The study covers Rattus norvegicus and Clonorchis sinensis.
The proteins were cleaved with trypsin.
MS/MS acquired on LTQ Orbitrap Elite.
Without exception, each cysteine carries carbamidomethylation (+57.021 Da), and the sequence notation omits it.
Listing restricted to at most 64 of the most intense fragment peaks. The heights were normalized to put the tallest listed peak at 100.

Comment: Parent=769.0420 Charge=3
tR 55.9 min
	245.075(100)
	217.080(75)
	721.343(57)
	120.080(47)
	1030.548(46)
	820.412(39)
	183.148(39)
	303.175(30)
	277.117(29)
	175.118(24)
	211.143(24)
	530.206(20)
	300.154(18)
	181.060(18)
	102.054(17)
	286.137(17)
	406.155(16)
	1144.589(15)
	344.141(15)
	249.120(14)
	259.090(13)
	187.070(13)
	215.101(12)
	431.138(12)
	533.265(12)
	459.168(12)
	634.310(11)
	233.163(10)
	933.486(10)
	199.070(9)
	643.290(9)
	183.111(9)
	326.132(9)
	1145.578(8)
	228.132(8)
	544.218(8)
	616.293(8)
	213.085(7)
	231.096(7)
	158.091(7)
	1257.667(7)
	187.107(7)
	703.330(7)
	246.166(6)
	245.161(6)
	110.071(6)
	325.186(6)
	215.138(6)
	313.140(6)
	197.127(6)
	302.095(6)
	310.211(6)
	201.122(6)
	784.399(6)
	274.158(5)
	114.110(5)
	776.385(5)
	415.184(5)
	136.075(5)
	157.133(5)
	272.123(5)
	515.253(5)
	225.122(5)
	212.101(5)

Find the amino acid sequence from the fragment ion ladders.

Precursor m/z 769.0420, charge 3+, neutral mass 2304.104 Da.

From the C-terminus, the y series, with water plus one proton (19.018) as its origin:
y1 175.118: +156.100 = R
y2 303.175: +128.057 = Q
y4 533.265: +230.090 = a gap that could be E + T, or M + V
y5 634.310: +101.045 = T
y6 721.343: +87.033 = S
y7 820.412: +99.069 = V
y8 933.486: +113.074 = L/I
y9 1030.548: +97.062 = P
y10 1144.589: +114.041 = N
y11 1257.667: +113.078 = L/I
MH+ exceeds the last y ion by 1047.44, corresponding to a gap, not read here

b ions, from the N-terminus, starting at a proton (1.007):
b2 245.075: +244.068 = a gap that could be D + E
b3 344.141: +99.066 = V
b4 459.168: +115.027 = D
b5 530.206: +71.038 = A
b6 643.290: +113.084 = L/I

b 643.290 plus y 1257.667 differs from the neutral mass plus two protons by 405.16 = a gap, not read here

That gives (244.068 Da)VDAL(405.16 Da)LNPLVST(230.090 Da)QR; these steps do not settle the rest. L stands for leucine or isoleucine, which have the same mass.

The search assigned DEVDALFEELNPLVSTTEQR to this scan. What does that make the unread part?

244.068: DE, 244.070 by calculation
405.16: FEE, 405.154 by calculation
230.090: TE, 230.090 by calculation
Its calculated mass is 2304.112 Da, and the precursor gives 2304.104.

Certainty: 99%
Annotated peaks: imm E = 102.054 | imm F = 120.080 | y1-NH3 = 158.091 | y1 = 175.118 | PL-CO internal = 183.148 | DA internal = 187.070 | VS internal = 187.107 | PL internal = 211.143 | NP internal = 212.101 | TE-H2O internal = 213.085 | VD internal = 215.101 | a2 = 217.080 | LN internal = 228.132 | TE internal = 231.096 | b2 = 245.075 | FE-CO internal = 249.120 | EE internal = 259.090 | FE internal = 277.117 | VDA internal = 286.137 | DAL internal = 300.154 | y2 = 303.175 | PLV internal = 310.211 | LNP internal = 325.186 | b3-H2O = 326.132 | b3 = 344.141 | FEE internal = 406.155 | b4 = 459.168 | y4-H2O = 515.253 | b5 = 530.206 | y4 = 533.265 | y5-H2O = 616.293 | y5 = 634.310 | b6 = 643.290 | y6-H2O = 703.330 | y6 = 721.343 | y7 = 820.412 | y8 = 933.486 | y9 = 1030.548 | y10 = 1144.589 | y11 = 1257.667